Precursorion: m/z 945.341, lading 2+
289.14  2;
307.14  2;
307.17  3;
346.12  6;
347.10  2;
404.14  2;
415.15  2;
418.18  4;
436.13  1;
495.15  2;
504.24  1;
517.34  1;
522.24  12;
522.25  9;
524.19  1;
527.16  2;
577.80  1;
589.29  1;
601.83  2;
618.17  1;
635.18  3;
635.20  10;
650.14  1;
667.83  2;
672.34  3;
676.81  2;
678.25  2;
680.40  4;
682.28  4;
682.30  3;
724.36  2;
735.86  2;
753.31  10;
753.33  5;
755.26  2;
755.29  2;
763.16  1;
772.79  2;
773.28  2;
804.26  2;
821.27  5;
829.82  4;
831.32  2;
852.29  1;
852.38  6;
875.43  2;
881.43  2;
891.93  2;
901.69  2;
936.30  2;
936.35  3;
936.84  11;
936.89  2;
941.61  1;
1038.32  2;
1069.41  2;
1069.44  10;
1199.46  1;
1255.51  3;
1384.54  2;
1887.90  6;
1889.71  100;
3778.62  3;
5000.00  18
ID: C[Carbamidomethyl]ANC[Carbamidomethyl]EGEGC[Carbamidomethyl]VAC[Carbamidomethyl]SQC[Carbamidomethyl]K
Est. probability: 99%
Close rivals: none close
PTMs: carbamidomethylation on C1, carbamidomethylation on C4, carbamidomethylation on C9, carbamidomethylation on C12 and carbamidomethylation on C15; Monoisotopic mass: 1888.6631 Da; Intensity explained: 32%; Cleavages seen: 10 of 15; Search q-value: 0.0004; Neutral mass: 1888.667 Da; Specificity: one end was not made by the enzyme; Residues the ladder does not order: C1-A2, G6-E7, G8-C9, S13-Q14, C15-K16
Peak annotations:
- 522.24: y4
- 936.84: precursor-NH3 2+
- 753.31: y6
- 635.20: b5
- 1069.44: y9
- 346.12: b3
- 852.38: y7
- 821.27: b7
- 682.28: y5
- 829.82: y14 2+
- 418.18: y3-NH3
- 936.35: precursor-H2O 2+
- 1255.51: y11
- 772.79: y13 2+
- 347.10: int. C[Carbamidomethyl]EG
- 307.14: y2
- 1384.54: y12
- 1038.32: b9
- 289.14: y2-H2O
- 618.17: b5-NH3

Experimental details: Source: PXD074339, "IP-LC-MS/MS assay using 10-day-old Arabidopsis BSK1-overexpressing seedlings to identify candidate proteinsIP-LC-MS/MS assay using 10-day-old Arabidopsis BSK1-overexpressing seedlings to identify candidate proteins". The sample material stems from Arabidopsis thaliana. Recorded for this sample: material: seedlings; time: 10 days; extract: anti-GFP immunoprecipitation. enzyme=trypsin. Peptides were fragmented with CID and the spectra were recorded on timsTOF Pro.